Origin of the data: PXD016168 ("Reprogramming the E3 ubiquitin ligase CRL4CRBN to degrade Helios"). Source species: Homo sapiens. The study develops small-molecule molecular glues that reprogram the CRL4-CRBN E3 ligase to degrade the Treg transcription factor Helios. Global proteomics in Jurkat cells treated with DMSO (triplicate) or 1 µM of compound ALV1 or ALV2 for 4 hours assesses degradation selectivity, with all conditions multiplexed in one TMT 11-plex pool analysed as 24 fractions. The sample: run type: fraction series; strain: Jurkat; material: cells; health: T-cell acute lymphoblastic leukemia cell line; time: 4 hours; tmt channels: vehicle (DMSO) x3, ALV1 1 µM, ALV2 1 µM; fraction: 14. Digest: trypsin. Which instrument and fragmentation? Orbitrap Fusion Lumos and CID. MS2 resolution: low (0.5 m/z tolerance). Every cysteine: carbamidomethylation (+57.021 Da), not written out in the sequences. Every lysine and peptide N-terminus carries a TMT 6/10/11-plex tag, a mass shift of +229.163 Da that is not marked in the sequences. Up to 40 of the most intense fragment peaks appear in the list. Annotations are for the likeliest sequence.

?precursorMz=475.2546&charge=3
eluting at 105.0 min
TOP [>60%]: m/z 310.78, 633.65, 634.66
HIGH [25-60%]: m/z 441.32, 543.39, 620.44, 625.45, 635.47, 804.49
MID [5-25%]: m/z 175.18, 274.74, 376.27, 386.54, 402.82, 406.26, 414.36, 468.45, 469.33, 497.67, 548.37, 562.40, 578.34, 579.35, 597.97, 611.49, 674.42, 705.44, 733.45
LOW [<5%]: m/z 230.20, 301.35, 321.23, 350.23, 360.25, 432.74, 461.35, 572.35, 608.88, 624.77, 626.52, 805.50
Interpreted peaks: y1 +K 376.27, y3 +ED 620.44, b4 733.45, y4-NH3 674.42, a4 705.44, y3(2+) or b3(2+) 310.78, y5(2+) or b5(2+) 402.82, y5 or b5 804.49
Proposed sequence: DQM[Oxidation]IAEDK
Estimated confidence: 35%
Other possibilities: another sequence or form [65%]